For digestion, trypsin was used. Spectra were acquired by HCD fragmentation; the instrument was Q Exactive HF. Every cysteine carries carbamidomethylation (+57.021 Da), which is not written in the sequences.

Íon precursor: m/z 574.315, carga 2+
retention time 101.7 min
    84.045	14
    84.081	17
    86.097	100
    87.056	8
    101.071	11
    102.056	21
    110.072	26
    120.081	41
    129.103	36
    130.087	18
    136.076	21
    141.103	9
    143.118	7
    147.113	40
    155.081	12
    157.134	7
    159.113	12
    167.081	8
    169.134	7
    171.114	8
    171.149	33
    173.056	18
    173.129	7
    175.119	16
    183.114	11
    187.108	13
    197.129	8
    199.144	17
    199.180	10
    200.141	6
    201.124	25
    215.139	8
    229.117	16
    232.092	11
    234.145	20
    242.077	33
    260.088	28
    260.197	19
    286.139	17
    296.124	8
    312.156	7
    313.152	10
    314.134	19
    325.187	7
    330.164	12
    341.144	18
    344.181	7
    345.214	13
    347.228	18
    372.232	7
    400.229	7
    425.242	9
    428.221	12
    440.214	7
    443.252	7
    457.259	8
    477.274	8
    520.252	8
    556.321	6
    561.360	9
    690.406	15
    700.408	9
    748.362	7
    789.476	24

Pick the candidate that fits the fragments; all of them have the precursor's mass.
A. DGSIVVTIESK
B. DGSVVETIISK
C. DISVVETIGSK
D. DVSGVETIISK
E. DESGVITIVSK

B

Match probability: 0.99
Peak assignments: y1 147.11, y2 234.15, y3 347.23, y5 561.36, y6 690.41, y7 789.48, b2 173.06, b3 260.09, y1-H2O 129.10, y1-NH3 130.09, b3-H2O 242.08, b4-H2O 341.14, b5-H2O 440.21, a3 232.09, int(VET-H2O) 312.16, int(VET) 330.16, int(ETI) 344.18, int(VETI) 443.25, E-H2O immonium 84.05, K-NH3 immonium 84.08, L/I immonium 86.10, E immonium 102.06